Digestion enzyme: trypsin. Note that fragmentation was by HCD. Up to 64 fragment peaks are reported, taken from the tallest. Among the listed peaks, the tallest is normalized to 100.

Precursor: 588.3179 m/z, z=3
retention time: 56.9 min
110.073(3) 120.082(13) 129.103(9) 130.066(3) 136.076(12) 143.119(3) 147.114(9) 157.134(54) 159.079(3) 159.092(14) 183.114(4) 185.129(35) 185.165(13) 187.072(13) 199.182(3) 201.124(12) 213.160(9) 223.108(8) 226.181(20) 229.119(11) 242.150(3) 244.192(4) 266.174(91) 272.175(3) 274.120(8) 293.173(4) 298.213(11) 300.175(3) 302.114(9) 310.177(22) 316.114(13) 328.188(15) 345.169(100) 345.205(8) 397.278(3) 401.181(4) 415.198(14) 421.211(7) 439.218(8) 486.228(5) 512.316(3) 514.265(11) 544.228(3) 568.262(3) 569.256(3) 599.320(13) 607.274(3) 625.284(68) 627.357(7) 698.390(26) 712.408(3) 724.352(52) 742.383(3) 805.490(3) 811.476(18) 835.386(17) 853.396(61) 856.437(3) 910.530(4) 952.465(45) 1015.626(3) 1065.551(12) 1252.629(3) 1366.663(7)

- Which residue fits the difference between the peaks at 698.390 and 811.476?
  The spacing comes out at 113.086. That corresponds to leucine or isoleucine (L/I), residue mass 113.084.

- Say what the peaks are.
  147.114 y1 +K | 310.177 y2 +Y | 439.218 y3 +E | 568.262 y4 +E | 625.284 y5 +G | 724.352 y6 +V | 853.396 y7 +E | 952.465 y8 +V | 1065.551 y9 +L | 1366.663 y11 +DW | 185.129 b2 +AI | 298.213 b3 +L | 397.278 b4 +V | 698.390 b6 +DW | 811.476 b7 +L | 129.103 y1-H2O | 421.211 y3-H2O | 607.274 y5-H2O | 835.386 y7-H2O | 157.134 a2 | 185.165 internal LV-CO | 187.072 internal GE | 201.124 internal VE-CO | 213.160 internal LV | 229.119 internal VE | 274.120 internal DW-CO | 302.114 internal DW | 316.114 internal GEE | 328.188 internal LVD | 401.181 internal VDW | 415.198 internal DWL | 514.265 internal LVDW | 136.076 imm(Y) | 159.092 imm(W)

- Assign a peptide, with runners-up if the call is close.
  - AILVDWLVEVGEEYK | 0.99